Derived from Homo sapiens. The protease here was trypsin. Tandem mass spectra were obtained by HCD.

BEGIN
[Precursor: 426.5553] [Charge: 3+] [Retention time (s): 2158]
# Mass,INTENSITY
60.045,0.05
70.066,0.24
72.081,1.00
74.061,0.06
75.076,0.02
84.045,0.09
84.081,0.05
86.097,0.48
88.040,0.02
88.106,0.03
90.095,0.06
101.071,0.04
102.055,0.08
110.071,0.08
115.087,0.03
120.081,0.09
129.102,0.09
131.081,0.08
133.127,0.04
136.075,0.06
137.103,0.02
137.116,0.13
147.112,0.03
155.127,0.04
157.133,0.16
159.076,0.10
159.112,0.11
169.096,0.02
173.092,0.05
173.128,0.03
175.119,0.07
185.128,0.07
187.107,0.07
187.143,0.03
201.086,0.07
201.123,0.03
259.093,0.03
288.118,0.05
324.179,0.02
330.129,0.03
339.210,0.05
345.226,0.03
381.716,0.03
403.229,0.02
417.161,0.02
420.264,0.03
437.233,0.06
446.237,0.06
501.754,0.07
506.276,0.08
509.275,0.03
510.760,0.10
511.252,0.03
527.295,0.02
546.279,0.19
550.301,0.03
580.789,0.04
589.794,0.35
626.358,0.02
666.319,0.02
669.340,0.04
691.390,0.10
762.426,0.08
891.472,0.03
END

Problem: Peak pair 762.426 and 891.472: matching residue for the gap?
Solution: The difference is 129.046, which corresponds to glutamate (E), residue mass 129.043.

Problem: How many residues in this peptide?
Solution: A total of 12 residues.

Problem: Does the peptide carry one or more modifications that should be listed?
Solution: None to report.

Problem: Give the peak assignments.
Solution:
| m/z | ion |
|---|---|
| 175.119 | y1 +R |
| 506.276 | y4 +TMV |
| 691.390 | y6 +GK |
| 762.426 | y7 +A |
| 381.716 | y7^2 |
| 891.472 | y8 +E |
| 446.237 | y8^2 |
| 510.760 | y9^2 +E |
| 546.279 | y10^2 +A |
| 589.794 | y11^2 +S |
| 187.107 | b2 +VS |
| 437.233 | y8-H2O^2 |
| 501.754 | y9-H2O^2 |
| 580.789 | y11-H2O^2 |
| 169.096 | b2-H2O |
| 159.112 | a2 |
| 131.081 | SA-CO internal |
| 159.076 | SA internal |
| 173.092 | AE-CO internal |
| 201.086 | AE internal |
| 259.093 | EE internal |
| 288.118 | SAE internal |
| 330.129 | AEE internal |
| 417.161 | SAEE internal |
| 60.045 | immonium S |
| 72.081 | immonium V |
| 74.061 | immonium T |
| 84.045 | immonium E-H2O |
| 84.081 | immonium K-NH3 |
| 102.055 | immonium E |

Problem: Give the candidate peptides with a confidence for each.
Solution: VSAEEAGKTMVR
ID confidence: very high

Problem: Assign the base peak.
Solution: Peak m/z 72.081 -> immonium V: the immonium ion of valine.

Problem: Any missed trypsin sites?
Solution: 1: after K8.

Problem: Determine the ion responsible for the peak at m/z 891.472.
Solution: You are looking at y8 at m/z 891.472, which corresponds to the last 8 residues (EAGKTMVR), charge 1+.